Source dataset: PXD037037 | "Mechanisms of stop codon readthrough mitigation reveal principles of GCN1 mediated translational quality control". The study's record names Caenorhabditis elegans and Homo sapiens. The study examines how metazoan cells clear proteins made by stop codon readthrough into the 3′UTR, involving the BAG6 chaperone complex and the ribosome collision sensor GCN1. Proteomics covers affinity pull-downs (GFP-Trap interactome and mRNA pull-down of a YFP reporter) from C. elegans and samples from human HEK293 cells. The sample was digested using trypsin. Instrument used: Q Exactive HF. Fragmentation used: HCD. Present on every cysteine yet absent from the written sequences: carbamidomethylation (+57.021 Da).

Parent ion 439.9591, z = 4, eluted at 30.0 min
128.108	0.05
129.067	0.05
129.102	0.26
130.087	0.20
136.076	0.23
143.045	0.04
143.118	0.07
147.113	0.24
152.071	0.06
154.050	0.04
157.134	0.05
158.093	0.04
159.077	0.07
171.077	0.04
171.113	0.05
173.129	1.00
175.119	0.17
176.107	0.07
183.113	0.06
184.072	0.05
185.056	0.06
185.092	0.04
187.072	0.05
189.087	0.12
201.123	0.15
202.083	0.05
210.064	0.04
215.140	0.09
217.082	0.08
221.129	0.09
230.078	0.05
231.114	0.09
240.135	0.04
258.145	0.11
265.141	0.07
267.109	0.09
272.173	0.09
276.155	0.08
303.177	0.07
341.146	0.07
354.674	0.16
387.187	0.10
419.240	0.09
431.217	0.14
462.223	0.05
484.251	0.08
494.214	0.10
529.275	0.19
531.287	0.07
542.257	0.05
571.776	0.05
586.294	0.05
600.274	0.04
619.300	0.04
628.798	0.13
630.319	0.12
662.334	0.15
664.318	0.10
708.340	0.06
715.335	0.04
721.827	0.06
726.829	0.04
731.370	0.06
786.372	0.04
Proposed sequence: SLNDANDRLSEHEEK
Match probability: 0.99
Formula: C70H113N23O30; Calculated monoisotopic mass: 1755.8024 Da; Error: +2.8 ppm; Intensity explained: 41%; Cleavages seen: 8 of 14; Organism: Caenorhabditis elegans; Observed mass: 1755.807 Da
Fragment annotation:
147.113 y1
276.155 y2
542.257 y4
571.776 y9²⁺
628.798 y10²⁺
664.318 y11²⁺
721.827 y12²⁺
201.123 b2
129.102 y1-H2O
130.087 y1-NH3
258.145 y2-H2O
387.187 y3-H2O
183.113 b2-H2O
173.129 a2